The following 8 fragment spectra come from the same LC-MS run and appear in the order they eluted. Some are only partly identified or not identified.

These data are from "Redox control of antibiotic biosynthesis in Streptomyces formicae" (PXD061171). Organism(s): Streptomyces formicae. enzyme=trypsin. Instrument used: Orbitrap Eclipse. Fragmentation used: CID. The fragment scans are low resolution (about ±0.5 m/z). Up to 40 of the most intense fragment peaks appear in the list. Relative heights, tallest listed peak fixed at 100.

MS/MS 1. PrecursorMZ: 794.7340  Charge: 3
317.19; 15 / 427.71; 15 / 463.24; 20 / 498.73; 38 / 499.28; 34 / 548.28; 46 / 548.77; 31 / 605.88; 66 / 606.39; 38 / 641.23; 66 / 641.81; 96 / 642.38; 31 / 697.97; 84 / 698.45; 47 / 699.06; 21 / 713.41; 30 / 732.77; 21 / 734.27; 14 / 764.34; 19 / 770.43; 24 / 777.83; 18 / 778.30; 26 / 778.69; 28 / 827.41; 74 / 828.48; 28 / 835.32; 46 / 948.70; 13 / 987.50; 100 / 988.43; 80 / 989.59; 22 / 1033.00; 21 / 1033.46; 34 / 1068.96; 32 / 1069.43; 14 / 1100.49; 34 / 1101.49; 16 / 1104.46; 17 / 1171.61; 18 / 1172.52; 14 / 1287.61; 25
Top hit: [TMTpro]-AEHPDAAVDALC[Carbamidomethyl]GGPEAVAAR at M+1 (high)
PTMs: a TMTpro tag on the N-terminus and carbamidomethylation on C12; Share of listed intensity explained: 69%; Source protein: dTDP-4-dehydrohamnose 3,5-epimerase (KY5_0149c, A0A291Q0Z1); Species: Streptomyces formicae
Interpreted peaks: 317.19 y3 | 427.71 b5^2 | 463.24 b6^2 | 498.73 b7^2 | 548.28 b8^2 | 605.88 b9^2 | 641.81 b10^2 | 697.97 b11^2 | 713.41 y7 | 764.34 y16^2 | 770.43 y8 | 778.30 b12^2 | 827.41 y9 | 828.48 y9 13C | 835.32 b14^2 | 987.50 y10 | 988.43 y10 13C | 1033.46 b18^2 | 1068.96 b19^2 | 1100.49 y11 | 1101.49 y11 13C | 1104.46 b20^2 | 1171.61 y12 | 1172.52 y12 13C

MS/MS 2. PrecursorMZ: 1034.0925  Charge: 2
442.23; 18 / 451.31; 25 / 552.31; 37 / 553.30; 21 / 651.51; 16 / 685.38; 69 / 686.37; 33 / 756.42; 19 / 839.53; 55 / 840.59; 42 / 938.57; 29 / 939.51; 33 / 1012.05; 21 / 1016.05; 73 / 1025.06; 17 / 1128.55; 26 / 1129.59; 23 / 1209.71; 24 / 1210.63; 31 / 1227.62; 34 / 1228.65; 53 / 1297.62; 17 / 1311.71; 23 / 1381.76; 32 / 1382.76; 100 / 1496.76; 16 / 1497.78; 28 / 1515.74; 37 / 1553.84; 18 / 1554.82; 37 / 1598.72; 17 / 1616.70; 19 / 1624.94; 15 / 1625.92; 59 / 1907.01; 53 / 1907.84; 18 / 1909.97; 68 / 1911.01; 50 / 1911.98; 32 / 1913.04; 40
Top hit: [TMTpro]-HAGDATGTIVSTVTK[TMTpro] at M+1 (high)
PTMs: a TMTpro tag on the N-terminus and a TMTpro tag on K15; Share of listed intensity explained: 39%; Source protein: Choice-of-anchor A family protein (KY5_0764, A0A291Q2F1); Species: Streptomyces formicae
Interpreted peaks: 442.23 b1 | 451.31 y1 | 552.31 y2 | 651.51 y3 | 685.38 b4 | 686.37 b4 13C | 756.42 b5 | 839.53 y5 | 938.57 y6 | 1128.55 b9 | 1129.59 b9 13C | 1209.71 y9 | 1227.62 b10 | 1297.62 b11-NH3 | 1381.76 y11 | 1496.76 y12 or b13-H2O | 1497.78 b13-NH3 | 1553.84 y13 | 1624.94 y14

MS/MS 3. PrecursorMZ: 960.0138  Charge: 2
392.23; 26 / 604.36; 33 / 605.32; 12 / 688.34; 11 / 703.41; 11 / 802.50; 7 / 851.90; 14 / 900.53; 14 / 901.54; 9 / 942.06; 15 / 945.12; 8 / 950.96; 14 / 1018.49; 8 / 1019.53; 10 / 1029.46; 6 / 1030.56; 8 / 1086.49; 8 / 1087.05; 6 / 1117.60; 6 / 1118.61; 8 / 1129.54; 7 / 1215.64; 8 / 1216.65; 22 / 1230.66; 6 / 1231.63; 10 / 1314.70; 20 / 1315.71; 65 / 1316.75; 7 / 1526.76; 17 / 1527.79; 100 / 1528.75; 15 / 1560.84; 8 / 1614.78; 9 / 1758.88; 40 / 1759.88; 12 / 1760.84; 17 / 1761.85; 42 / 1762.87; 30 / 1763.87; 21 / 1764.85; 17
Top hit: [TMTpro]-SPDVSVEVISGGGAPSR at M+1 (fairly high)
PTMs: a TMTpro tag on the N-terminus; Share of listed intensity explained: 27%; Source protein: Alanine-rich protein (KY5_4511, A0A291QCV3); Species: Streptomyces formicae
Interpreted peaks: 392.23 b1 | 604.36 b3 | 605.32 b3 13C | 688.34 y8 | 703.41 b4 | 900.53 y10 | 901.54 y10 13C | 1018.49 b7 | 1029.46 y11 | 1117.60 b8 | 1215.64 y13 | 1230.66 b9 | 1314.70 y14 | 1526.76 y16

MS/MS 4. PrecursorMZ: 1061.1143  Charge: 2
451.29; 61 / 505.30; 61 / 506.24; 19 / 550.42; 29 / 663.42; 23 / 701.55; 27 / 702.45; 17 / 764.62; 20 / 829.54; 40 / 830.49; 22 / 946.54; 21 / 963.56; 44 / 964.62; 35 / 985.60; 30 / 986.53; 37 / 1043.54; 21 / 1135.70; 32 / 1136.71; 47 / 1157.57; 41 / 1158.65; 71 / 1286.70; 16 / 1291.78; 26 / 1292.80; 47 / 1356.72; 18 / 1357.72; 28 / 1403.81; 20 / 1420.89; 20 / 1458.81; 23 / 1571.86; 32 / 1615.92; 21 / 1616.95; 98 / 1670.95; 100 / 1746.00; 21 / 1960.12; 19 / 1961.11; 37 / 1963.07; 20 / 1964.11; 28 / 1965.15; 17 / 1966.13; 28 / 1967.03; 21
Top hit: [TMTpro]-AEPVQ[Deamidated]GVGDQATLVK[TMTpro] (low); else [TMTpro]-AEPVQGVGDQ[Deamidated]ATLVK[TMTpro] (very low)
Source protein: Secreted protein (KY5_4572c, A0A291QCS6); Species: Streptomyces formicae
Interpreted peaks for the leading candidate: 451.29 y1 | 505.30 b2 | 506.24 b2 13C | 550.42 y2 | 663.42 y3 | 701.55 b4 | 764.62 y4 | 830.49 b5 | 946.54 y6-NH3 | 963.56 y6 | 986.53 b7 | 1043.54 b8 | 1135.70 y8 | 1158.65 b9 | 1286.70 b10 | 1291.78 y10 | 1357.72 b11 | 1403.81 y11-NH3 | 1420.89 y11 | 1458.81 b12 | 1571.86 b13 | 1616.95 y13 | 1670.95 b14 | 1746.00 y14

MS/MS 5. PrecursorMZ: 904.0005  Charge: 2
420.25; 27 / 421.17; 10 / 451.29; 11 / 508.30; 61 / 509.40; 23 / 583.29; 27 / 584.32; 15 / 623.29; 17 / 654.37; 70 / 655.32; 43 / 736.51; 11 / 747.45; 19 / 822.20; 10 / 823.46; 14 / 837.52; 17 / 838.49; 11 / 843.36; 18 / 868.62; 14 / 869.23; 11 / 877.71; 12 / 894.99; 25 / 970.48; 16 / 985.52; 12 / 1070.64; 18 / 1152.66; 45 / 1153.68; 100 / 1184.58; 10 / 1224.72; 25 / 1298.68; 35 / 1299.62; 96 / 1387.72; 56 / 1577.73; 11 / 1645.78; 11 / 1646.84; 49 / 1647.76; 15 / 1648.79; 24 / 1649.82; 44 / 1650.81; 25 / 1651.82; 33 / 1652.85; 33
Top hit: [TMTpro]-DYAPAFTLDGK[TMTpro] at M+1 (high)
PTMs: a TMTpro tag on the N-terminus and a TMTpro tag on K11; Share of listed intensity explained: 34%; Source protein: Tricorn protease homolog (KY5_2665c, A0A291Q885); Species: Streptomyces formicae
Interpreted peaks: 420.25 b1 | 421.17 b1 13C | 451.29 y1 | 508.30 y2 | 509.40 y2 13C | 583.29 b2 | 623.29 y3 | 654.37 b3 | 736.51 y4 | 837.52 y5 | 838.49 y5 13C | 1070.64 b7 | 1152.66 y8 | 1298.68 b9

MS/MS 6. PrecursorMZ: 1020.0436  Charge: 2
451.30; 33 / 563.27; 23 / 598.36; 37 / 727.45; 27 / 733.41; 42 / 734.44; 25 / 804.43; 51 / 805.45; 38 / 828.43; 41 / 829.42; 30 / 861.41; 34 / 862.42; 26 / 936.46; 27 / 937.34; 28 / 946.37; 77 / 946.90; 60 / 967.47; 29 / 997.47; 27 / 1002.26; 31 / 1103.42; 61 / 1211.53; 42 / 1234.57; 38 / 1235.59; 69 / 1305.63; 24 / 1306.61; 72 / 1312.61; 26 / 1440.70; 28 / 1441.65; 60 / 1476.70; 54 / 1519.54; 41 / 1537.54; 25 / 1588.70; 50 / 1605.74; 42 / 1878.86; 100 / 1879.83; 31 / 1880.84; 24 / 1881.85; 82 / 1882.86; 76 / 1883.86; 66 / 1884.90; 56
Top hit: [TMTpro]-EEGLAGYWTEFK[TMTpro] at M+1 (high)
PTMs: a TMTpro tag on the N-terminus and a TMTpro tag on K12; Share of listed intensity explained: 25%; Source protein: Xylose transport system permease protein XylH (KY5_6185, A0A291QIC6); Species: Streptomyces formicae
Interpreted peaks: 451.30 y1 | 563.27 b2 | 598.36 y2 | 727.45 y3 | 733.41 b4 | 734.44 b4 13C | 804.43 b5 | 828.43 y4 | 861.41 b6 | 997.47 y5-NH3 | 1234.57 y7 | 1305.63 y8 | 1440.70 b10

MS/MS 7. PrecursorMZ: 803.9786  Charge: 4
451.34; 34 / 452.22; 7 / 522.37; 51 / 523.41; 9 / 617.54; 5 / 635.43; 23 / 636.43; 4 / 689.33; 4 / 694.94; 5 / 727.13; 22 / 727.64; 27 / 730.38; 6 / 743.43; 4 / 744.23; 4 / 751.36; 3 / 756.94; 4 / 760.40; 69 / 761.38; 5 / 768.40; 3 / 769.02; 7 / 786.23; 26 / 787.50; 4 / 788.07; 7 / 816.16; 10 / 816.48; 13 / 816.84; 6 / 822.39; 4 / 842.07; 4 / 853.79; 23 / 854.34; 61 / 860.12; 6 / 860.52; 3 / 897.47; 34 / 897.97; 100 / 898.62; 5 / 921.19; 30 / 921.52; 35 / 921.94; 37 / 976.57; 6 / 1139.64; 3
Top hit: [TMTpro]-C[Carbamidomethyl]NVVIAATGDDK[TMTpro]VNLVVSLLAK[TMTpro] at M+1 (fairly high)
PTMs: a TMTpro tag on the N-terminus, carbamidomethylation on C1, a TMTpro tag on K12 and a TMTpro tag on K22; Share of listed intensity explained: 24%; Source protein: Trk system potassium uptake protein TrkA (KY5_6007c, A0A291QHV8); Species: Streptomyces formicae
Interpreted peaks: 451.34 y1 | 452.22 y1 13C | 522.37 y2 | 523.41 y2 13C | 617.54 y3-H2O | 635.43 y3 | 636.43 y3 13C | 727.64 y15^3 | 976.57 b13^2 | 1139.64 b16^2

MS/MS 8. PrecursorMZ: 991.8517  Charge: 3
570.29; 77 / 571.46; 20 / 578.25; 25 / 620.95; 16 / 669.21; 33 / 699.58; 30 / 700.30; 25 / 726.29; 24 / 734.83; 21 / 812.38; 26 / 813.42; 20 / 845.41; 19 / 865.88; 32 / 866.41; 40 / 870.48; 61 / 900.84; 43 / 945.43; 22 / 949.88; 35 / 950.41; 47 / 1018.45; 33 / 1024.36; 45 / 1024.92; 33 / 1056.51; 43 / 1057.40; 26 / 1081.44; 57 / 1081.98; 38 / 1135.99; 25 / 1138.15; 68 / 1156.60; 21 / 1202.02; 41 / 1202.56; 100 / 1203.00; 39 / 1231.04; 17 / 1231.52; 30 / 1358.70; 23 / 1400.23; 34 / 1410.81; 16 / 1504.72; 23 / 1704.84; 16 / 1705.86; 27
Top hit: [TMTpro]-EGPDTVDHLSLFDSVMLLEGPAGLR at M+1 (high)
PTMs: a TMTpro tag on the N-terminus; Share of listed intensity explained: 43%; Source protein: Uncharacterized protein (KY5_0694c, A0A291Q287); Species: Streptomyces formicae
Interpreted peaks: 570.29 y6 | 571.46 y6 13C | 578.25 b8^2 or y11^2 | 734.83 b11^2 | 812.38 y8 | 866.41 b13^2 | 1018.45 b7 | 1024.36 b16^2 | 1056.51 y10 | 1057.40 y10 13C | 1081.44 b17^2 | 1135.99 y21^2 | 1202.56 b19^2 | 1231.04 b20^2 | 1504.72 y14 | 1704.84 y16